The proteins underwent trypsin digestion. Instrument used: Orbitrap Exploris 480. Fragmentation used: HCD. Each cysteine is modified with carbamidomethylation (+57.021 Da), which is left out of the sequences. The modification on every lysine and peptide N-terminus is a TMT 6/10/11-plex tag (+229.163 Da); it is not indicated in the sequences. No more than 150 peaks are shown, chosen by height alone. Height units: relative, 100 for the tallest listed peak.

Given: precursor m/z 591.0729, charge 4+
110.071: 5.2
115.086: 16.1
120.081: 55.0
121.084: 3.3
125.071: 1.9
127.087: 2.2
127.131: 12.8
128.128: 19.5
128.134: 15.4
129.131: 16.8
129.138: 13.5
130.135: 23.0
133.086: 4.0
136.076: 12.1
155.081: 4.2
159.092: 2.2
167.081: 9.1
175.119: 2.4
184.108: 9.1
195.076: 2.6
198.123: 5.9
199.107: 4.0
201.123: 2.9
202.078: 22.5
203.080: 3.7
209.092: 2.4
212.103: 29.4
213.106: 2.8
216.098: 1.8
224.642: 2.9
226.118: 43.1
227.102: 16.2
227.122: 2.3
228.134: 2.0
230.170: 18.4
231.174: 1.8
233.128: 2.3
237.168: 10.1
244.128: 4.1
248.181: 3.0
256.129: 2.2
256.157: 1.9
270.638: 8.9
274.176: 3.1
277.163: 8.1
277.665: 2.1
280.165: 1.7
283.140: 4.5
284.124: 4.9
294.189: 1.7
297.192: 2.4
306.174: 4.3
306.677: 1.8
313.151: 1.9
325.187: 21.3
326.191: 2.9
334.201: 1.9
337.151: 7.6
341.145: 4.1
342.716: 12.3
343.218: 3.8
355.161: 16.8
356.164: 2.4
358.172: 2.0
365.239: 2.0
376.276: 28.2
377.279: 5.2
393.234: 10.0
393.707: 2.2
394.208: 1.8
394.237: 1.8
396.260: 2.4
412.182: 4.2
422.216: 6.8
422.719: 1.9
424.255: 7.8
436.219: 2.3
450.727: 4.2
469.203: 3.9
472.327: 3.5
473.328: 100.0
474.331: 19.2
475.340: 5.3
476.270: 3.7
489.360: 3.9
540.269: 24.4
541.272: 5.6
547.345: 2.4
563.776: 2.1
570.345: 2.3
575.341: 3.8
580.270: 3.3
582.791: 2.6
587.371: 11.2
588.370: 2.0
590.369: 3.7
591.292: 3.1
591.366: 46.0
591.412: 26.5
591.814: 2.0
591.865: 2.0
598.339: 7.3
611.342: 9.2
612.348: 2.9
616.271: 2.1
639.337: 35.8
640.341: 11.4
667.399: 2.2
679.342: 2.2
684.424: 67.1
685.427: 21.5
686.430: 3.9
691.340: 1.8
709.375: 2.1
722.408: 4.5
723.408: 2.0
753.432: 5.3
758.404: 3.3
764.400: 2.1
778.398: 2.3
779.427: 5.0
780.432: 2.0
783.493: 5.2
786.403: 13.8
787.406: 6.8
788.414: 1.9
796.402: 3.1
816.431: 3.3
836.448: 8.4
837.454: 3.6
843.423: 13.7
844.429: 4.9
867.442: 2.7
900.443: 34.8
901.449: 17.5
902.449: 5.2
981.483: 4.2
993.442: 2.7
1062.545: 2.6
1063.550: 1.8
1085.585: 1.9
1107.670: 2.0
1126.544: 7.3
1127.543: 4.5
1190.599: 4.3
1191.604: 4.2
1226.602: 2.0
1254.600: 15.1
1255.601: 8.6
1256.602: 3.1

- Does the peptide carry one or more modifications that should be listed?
  Yes (oxidation on M2).

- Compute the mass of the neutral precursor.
  2360.262 Da; that is (m/z − 1.00728) times 4.

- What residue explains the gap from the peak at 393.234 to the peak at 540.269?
  Measured gap 147.035 versus residue mass 147.035: a match to methionine (M) with oxidation.

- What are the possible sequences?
  YM[+15.9949]IFGGPDQPQVVPNPK
Reliability: secure, 99%

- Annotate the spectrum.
  376.276 (y1); 473.328 (y2); 237.168 (y2 2+); 587.371 (y3); 294.189 (y3 2+); 684.424 (y4); 342.716 (y4 2+); 783.493 (y5); 1107.670 (y8); 393.234 (b1); 540.269 (b2); 1126.544 (b8); 1254.600 (b9); 570.345 (y3-NH3); 667.399 (y4-NH3); 334.201 (y4-NH3 2+); 476.270 (b2-CH4SO); 1062.545 (b8-CH4SO); 1190.599 (b9-CH4SO); 365.239 (a1); 1226.602 (a9); 127.087 (GP-CO internal); 155.081 (GP internal); 184.108 (PN-CO internal); 198.123 (QP-CO internal); 212.103 (PN internal); 226.118 (QP internal); 228.134 (QV internal); 325.187 (PQV internal); 341.145 (PDQ internal); 424.255 (PQVV internal); 469.203 (DQPQ internal); 120.081 (immonium F); 136.076 (immonium Y); 230.170 (tag ion); 127.131 (reporter); 128.128 (reporter); 128.134 (reporter); 129.131 (reporter); 129.138 (reporter); 130.135 (reporter); 121.084 (immonium F isotope); 213.106 (PN internal isotope); 227.122 (QP internal isotope); 231.174 (tag ion isotope); 326.191 (PQV internal isotope); 343.218 (y4 2+ isotope); 377.279 (y1 isotope); 394.237 (b1 isotope); 474.331 (y2 isotope); 541.272 (b2 isotope); 588.370 (y3 isotope); 685.427 (y4 isotope); 686.430 (y4 2nd isotope); 1063.550 (b8-CH4SO isotope); 1127.543 (b8 isotope); 1191.604 (b9-CH4SO isotope); 1255.601 (b9 isotope); 1256.602 (b9 2nd isotope)

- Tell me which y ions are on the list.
  y1, y2, y3, y4, y5 and y8.

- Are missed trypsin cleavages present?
  No missed sites.

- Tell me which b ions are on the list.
  b1, b2, b8 and b9.

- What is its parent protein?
  YfhO family protein (EG352_09300, A0AAD0YVS5, Chryseobacterium indologenes), residues 663 to 679 (other genes whose proteins hold it: 1).